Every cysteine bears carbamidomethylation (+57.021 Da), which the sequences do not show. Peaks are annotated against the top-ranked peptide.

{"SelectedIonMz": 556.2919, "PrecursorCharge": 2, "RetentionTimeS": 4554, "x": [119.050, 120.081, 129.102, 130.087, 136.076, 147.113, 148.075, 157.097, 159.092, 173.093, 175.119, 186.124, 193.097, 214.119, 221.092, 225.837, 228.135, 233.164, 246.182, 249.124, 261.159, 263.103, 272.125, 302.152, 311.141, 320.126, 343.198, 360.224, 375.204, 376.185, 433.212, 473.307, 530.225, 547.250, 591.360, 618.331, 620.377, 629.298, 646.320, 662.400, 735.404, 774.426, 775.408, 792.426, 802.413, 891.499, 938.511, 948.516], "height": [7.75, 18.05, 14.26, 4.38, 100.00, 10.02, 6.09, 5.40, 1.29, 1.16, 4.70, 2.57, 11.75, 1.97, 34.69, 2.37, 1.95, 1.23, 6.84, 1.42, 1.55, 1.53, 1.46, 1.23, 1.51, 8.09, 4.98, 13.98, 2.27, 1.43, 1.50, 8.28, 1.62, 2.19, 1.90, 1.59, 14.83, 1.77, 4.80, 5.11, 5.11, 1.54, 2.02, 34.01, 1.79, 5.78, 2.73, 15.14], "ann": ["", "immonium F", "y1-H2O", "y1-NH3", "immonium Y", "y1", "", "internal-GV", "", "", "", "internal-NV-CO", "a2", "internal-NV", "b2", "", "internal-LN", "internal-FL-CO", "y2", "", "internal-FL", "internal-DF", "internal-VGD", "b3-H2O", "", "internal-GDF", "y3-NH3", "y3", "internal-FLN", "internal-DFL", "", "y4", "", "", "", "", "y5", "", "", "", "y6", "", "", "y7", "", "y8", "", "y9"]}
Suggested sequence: YGVGDFLNVK (prob. 99%)
Mods: none | Monoisotopic mass: 1110.5710 Da | Matched intensity: 86% | Precursor neutral mass: 1110.569 Da | Residues whose order the peaks leave open: none

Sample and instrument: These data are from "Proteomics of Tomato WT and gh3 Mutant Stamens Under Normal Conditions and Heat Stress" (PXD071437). The material is from Solanum lycopersicum. Sample details: strain: Micro-Tom; material: stamens from 10 mm floral buds. For digestion, trypsin was used. Acquired on Q Exactive.